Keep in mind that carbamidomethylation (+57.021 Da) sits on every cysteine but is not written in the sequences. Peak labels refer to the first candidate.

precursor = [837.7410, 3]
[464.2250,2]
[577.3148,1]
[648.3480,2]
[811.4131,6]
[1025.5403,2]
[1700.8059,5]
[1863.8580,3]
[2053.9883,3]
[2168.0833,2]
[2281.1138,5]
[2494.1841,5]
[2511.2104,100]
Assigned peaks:
  464.2250 y4+
  577.3148 y5+
  648.3480 y6+
  811.4131 y7+
  1025.5403 y8+
  2053.9883 y17+
  2281.1138 y19+
  1700.8059 b14+
  1863.8580 b15+
  2511.2104 p+
Assignment: TENLDDEEKLNNAK[hydroxyisobutyryl]YAISMAR
How sure: very weak

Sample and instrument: The material is from Mus musculus. Digested with trypsin. The peptides were measured on timsTOF Pro. Note that fragments of known charge are reported as if singly charged.